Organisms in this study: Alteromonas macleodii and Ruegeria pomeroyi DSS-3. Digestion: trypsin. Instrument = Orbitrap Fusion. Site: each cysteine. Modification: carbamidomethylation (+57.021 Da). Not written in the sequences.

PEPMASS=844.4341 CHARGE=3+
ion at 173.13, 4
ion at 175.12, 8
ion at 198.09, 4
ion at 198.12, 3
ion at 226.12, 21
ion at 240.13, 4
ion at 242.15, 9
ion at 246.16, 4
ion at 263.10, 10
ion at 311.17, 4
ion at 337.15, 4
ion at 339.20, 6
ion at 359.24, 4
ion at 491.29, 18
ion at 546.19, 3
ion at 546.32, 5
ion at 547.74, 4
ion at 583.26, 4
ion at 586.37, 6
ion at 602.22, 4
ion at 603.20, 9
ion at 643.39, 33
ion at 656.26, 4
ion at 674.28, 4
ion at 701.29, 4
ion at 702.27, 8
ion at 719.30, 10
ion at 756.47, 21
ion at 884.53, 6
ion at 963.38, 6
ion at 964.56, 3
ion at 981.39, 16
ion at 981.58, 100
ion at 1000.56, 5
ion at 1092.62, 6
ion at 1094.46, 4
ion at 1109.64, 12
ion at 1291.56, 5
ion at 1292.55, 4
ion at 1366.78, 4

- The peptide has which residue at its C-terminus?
  Arginine, R.

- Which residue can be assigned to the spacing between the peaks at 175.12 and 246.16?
  The difference is 71.04, which corresponds to alanine (A), residue mass 71.04.

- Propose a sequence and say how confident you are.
  QGFDDGVFDLAGSLQPQLGGGILAR - firm

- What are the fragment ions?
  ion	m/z
y1	175.12
int QP-CO	198.12
int QP	226.12
int LQ	242.15
y2	246.16
int FD	263.10
int LQP	339.20
y3	359.24
y10++	491.29
b5-NH3	546.19
y6	586.37
b6-H2O	602.22
b6-NH3	603.20
y7	643.39
b7-H2O	701.29
b7-NH3	702.27
b7	719.30
y8	756.47
y9	884.53
b9-H2O	963.38
y10-NH3	964.56
b9	981.39
y10	981.58
y11-NH3	1092.62
y11	1109.64
b13-H2O	1291.56
b13-NH3	1292.55
y14	1366.78

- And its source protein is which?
  YCII-related domain-containing protein (SPO1901, Q5LS68, Ruegeria pomeroyi), residues 28 to 52.